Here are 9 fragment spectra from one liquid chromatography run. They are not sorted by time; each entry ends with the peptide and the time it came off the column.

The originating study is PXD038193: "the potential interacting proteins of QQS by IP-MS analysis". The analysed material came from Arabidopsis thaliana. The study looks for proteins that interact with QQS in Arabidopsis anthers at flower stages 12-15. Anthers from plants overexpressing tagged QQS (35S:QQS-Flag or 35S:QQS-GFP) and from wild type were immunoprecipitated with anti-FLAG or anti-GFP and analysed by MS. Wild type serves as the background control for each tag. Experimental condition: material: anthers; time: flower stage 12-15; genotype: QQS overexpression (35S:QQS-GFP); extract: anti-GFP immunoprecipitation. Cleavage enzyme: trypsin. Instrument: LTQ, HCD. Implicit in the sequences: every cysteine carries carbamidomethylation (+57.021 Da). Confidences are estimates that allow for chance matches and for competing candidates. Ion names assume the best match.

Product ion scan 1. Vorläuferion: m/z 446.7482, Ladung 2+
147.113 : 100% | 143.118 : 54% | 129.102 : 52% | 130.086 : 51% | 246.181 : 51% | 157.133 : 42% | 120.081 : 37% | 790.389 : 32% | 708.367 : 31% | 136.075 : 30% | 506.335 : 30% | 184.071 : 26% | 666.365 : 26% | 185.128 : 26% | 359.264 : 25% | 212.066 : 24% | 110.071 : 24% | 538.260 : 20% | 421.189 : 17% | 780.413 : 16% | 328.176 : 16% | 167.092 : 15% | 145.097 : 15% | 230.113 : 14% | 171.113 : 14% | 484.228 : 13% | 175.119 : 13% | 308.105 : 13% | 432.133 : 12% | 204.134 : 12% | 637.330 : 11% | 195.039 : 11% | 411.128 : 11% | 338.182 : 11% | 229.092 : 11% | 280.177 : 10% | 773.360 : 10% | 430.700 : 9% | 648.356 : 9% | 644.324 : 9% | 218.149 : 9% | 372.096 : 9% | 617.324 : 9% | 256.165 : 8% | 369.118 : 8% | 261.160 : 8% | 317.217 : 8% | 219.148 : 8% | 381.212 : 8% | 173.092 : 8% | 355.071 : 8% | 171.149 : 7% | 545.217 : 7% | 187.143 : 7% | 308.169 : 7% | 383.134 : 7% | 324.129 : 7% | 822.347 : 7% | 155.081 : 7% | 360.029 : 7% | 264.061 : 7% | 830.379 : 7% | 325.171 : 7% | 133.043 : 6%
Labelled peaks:
175.119,y1
338.182,y2
538.260,y4
637.330,y5
708.367,y6
185.128,b2
256.165,b3
157.133,a2
136.075,imm Y
First choice: ALAVAEYR
Confidence: 95%
RT: 18.9 min

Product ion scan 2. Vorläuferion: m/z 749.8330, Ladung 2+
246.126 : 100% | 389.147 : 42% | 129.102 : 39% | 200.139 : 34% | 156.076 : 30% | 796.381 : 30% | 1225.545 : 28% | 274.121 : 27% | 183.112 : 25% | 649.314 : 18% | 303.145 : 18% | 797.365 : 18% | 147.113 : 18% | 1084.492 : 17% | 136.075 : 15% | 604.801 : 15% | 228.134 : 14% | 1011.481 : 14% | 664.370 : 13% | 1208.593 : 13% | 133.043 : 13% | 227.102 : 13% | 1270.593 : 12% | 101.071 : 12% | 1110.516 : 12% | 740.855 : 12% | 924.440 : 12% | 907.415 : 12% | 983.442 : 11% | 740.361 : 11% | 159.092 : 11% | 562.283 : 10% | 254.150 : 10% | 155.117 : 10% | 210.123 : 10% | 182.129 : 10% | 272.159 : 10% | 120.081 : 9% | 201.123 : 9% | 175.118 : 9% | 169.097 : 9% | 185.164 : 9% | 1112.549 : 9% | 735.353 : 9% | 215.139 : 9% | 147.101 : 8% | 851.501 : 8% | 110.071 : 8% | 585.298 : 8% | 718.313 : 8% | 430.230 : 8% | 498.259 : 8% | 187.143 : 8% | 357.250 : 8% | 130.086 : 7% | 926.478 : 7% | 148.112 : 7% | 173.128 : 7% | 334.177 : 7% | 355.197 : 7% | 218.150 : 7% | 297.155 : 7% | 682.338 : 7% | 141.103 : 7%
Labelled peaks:
147.113,y1
218.150,y2
562.283,y6
649.314,y7
796.381,y8
924.440,y9
1110.516,y10
1225.545,y11
274.121,b2
389.147,b3
129.102,y1-H2O
130.086,y1-NH3
200.139,y2-H2O
201.123,y2-NH3
272.159,y3-NH3
907.415,y9-NH3
133.043,a1
246.126,a2
101.071,imm Q
120.081,imm F
159.092,imm W
First choice: CIDWQFSGSEAAK
Confidence: 99%
Probably co-isolated: QVSVTWDAYEATK (2+, m/z 749.36): b2 228.134, y6 682.338, y7 797.365, y8 983.442, y9 1084.492, y11 1270.593
RT: 33.7 min

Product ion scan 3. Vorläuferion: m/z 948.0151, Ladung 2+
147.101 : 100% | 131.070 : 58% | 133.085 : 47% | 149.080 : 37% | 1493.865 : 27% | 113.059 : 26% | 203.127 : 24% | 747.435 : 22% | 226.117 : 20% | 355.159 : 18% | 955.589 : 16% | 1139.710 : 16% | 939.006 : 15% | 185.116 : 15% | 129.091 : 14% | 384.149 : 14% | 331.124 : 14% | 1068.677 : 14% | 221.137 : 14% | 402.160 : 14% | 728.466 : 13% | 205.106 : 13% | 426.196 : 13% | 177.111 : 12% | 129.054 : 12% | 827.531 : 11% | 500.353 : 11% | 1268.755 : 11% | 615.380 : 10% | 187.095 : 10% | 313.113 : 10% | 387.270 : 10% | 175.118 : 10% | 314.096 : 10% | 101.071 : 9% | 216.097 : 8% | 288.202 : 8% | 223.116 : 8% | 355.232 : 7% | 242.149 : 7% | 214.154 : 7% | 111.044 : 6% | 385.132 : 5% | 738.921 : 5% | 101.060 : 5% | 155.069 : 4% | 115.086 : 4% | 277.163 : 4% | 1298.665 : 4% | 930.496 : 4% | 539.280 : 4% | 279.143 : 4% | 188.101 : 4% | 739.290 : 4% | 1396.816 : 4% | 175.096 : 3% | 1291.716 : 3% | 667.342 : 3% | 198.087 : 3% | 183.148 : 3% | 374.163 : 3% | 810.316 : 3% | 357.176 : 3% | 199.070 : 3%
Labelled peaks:
175.118,y1
288.202,y2
387.270,y3
500.353,y4
615.380,y5
728.466,y6
827.531,y7
955.589,y8
1068.677,y9
1139.710,y10
1268.755,y11
1396.816,y12
1493.865,y13
747.435,y13++
216.097,b2
331.124,b3
402.160,b4
738.921,y13-NH3++
198.087,b2-H2O
199.070,b2-NH3
313.113,b3-H2O
314.096,b3-NH3
384.149,b4-H2O
385.132,b4-NH3
739.290,b7-NH3
810.316,b8-NH3
101.071,a1
188.101,a2
374.163,a4
939.006,prec-H2O++
355.159,internal-PQE
426.196,internal-APQE
539.280,internal-PQEAL
667.342,internal-PQEALQ
First choice: QSDAPQEALQVLDIVLR
Confidence: 99%
RT: 56.3 min

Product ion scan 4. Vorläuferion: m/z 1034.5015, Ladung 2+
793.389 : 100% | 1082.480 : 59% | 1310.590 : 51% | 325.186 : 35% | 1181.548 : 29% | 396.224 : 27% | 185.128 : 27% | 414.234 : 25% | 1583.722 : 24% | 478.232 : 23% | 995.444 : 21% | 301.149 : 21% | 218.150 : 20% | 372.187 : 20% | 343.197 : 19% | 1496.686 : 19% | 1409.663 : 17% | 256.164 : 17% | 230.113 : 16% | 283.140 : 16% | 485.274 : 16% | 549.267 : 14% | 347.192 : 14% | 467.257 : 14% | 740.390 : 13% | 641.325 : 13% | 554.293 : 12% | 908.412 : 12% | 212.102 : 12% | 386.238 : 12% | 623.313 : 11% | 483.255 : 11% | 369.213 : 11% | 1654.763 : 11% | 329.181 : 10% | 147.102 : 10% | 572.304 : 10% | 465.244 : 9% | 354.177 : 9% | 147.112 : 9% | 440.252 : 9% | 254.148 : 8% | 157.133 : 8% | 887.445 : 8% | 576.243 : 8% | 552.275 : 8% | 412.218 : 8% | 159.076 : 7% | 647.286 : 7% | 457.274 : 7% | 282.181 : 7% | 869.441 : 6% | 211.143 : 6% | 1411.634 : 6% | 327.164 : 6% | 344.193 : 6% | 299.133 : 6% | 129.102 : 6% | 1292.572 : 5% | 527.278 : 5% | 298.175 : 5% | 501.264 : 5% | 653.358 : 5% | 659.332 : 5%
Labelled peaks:
147.112,y1
218.150,y2
347.192,y3
478.232,y4
549.267,y5
793.389,y7
908.412,y8
995.444,y9
1082.480,y10
1181.548,y11
1310.590,y12
1409.663,y13
1496.686,y14
1583.722,y15
1654.763,y16
185.128,b2
256.164,b3
343.197,b4
414.234,b5
485.274,b6
572.304,b7
659.332,b8
887.445,b10
129.102,y1-H2O
329.181,y3-H2O
1292.572,y12-H2O
647.286,y12-NH3++
325.186,b4-H2O
396.224,b5-H2O
467.257,b6-H2O
554.293,b7-H2O
641.325,b8-H2O
740.390,b9-H2O
869.441,b10-H2O
157.133,a2
386.238,a5
457.274,a6
159.076,internal-AS
212.102,internal-AAS-H2O
230.113,internal-AAS
301.149,internal-AASA
First choice: LAASAASSVEVSSDPFAMEAK
Confidence: 99%
RT: 41.3 min

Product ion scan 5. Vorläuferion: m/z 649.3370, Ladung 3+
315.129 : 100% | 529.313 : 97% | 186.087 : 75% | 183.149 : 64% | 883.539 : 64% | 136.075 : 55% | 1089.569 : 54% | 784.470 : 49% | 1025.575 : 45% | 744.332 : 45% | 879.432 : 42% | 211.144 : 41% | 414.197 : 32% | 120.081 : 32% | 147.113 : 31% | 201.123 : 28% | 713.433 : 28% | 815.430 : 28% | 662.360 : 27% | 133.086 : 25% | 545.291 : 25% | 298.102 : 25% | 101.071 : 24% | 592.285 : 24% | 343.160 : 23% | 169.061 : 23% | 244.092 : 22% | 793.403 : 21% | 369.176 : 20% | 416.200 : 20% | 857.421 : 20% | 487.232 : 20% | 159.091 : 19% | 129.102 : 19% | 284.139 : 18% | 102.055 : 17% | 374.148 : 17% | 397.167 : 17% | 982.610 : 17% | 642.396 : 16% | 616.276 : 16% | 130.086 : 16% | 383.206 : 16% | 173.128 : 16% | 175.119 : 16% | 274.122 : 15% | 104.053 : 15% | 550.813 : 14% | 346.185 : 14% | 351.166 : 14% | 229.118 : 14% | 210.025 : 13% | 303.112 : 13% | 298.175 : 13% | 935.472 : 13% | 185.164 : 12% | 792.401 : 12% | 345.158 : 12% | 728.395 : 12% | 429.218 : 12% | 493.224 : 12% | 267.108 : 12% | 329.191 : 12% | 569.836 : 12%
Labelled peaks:
175.119,y1
346.185,y3
493.224,y4
592.285,y5
792.401,y7
879.432,y8
1089.569,y10
545.291,y10++
274.122,b2
345.158,b3
416.200,b4
487.232,b5
616.276,b6
744.332,b7
857.421,b8
429.218,y4-CH4SO
815.430,y8-CH4SO
1025.575,y10-CH4SO
298.175,internal-PLS
303.112,internal-CAA
343.160,internal-AAAE
374.148,internal-CAAA
101.071,imm Q
102.055,imm E
104.053,imm M
First choice: ICAAAEQIPLSSLVM(ox)GNR
Confidence: 90%
Probably co-isolated: LTGITGGDQVAAAMGIYGPR (3+, m/z 650.00): y3 329.191, y6 662.360, y7 793.403, y9 935.472
RT: 49.3 min

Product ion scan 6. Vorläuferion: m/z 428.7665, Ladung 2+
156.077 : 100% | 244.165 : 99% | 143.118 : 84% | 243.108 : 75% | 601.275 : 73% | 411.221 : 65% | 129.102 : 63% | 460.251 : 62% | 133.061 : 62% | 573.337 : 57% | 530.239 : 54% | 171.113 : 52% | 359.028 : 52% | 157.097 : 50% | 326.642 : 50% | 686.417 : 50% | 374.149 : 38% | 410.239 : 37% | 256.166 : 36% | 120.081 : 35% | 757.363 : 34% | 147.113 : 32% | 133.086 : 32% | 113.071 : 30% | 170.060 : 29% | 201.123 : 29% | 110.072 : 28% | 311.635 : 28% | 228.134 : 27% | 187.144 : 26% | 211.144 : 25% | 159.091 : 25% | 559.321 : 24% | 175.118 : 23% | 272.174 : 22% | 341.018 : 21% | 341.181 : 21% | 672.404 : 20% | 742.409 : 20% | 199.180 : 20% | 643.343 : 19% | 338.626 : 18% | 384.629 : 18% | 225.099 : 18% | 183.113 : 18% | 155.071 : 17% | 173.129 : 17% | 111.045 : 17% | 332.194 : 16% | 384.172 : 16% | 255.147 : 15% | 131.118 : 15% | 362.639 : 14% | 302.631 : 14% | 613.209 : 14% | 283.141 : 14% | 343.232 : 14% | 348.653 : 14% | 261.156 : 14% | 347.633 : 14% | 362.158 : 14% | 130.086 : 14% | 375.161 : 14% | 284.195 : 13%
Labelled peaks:
175.118,y1
460.251,y4
573.337,y5
686.417,y6
171.113,b2
284.195,b3
143.118,a2
First choice: AVILSPTR
Confidence: 90%
RT: 17.5 min

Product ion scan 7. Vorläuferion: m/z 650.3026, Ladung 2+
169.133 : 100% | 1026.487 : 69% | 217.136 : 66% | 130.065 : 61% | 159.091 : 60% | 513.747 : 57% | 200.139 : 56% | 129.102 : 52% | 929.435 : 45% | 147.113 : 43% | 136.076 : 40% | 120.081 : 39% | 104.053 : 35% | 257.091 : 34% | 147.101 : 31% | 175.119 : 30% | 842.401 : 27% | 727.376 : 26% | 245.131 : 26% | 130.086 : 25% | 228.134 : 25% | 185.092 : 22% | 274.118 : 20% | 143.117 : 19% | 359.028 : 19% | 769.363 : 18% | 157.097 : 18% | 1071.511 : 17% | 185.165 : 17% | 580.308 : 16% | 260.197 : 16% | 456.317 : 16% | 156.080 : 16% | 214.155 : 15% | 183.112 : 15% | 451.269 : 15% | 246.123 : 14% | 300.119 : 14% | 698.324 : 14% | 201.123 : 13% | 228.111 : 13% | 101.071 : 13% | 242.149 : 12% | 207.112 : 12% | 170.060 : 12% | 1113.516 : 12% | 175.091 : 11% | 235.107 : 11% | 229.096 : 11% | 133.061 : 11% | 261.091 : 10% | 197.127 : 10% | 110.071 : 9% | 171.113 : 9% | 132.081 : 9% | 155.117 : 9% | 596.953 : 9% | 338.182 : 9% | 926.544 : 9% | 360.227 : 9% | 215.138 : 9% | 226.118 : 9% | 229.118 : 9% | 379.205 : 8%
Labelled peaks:
175.119,y1
338.182,y2
451.269,y3
580.308,y4
727.376,y5
842.401,y6
929.435,y7
1026.487,y8
513.747,y8++
1113.516,y9
274.118,b2
246.123,a2
300.119,internal-PSD
120.081,imm F
136.076,imm Y
159.091,imm W
First choice: WSPSDFELYR
Confidence: 99%
RT: 46.6 min

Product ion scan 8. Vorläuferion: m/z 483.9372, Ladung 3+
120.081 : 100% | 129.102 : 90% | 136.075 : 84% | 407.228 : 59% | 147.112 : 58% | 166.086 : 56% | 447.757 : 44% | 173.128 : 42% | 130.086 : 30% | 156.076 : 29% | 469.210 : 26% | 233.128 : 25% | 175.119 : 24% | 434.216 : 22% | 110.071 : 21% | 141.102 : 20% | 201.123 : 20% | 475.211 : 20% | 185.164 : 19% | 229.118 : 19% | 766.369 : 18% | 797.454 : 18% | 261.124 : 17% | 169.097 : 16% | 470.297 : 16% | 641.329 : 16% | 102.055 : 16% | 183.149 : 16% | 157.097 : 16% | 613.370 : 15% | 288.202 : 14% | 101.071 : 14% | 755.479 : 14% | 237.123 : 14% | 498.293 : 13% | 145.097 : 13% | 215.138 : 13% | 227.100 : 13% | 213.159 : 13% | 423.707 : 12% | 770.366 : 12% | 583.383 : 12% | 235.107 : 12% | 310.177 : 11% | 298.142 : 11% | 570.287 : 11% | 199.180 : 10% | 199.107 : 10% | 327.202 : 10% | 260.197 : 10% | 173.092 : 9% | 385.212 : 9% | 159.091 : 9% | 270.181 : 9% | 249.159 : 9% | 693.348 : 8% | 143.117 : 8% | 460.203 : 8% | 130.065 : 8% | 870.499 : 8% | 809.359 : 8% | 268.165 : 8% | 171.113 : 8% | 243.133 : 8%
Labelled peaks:
147.112,y1
310.177,y2
407.228,y3
570.287,y4
641.329,y5
770.366,y6
434.216,y7++
470.297,b4
583.383,b5
129.102,y1-H2O
130.086,y1-NH3
298.142,internal-PEA
102.055,imm E
136.075,imm Y
First choice: IKVELPEAYPYK
Confidence: 99%
RT: 37.2 min

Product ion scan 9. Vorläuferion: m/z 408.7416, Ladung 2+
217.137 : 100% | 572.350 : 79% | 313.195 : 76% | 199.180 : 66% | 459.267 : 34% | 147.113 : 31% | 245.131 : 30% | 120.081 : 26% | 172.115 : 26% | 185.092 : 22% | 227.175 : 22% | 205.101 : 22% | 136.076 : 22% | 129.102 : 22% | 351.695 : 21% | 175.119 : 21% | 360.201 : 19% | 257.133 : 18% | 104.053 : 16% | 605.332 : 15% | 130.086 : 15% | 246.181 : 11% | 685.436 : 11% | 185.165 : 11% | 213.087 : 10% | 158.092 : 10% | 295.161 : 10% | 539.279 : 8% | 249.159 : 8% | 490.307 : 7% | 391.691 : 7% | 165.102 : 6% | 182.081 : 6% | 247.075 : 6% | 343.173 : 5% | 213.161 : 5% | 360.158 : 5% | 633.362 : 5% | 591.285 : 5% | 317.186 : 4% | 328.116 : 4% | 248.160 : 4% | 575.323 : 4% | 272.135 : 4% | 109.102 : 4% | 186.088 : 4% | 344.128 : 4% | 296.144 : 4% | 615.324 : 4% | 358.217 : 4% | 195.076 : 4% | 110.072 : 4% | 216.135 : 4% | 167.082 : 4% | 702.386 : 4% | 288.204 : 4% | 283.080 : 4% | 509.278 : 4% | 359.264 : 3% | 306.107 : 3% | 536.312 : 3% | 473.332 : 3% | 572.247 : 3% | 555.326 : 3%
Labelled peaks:
175.119,y1
360.201,y3
459.267,y4
572.350,y5
685.436,y6
245.131,b2
358.217,b3
158.092,y1-NH3
272.135,y2-NH3
343.173,y3-NH3
555.326,y5-NH3
217.137,a2
104.053,imm M
First choice: MIIVANR
Confidence: 99%
Probably co-isolated: DPDMLVK (2+, m/z 409.21): y1 147.113, b2 213.087, y2 246.181, b3 328.116, y3 359.264, y4 490.307, y5 605.332, y6 702.386
RT: 18.0 min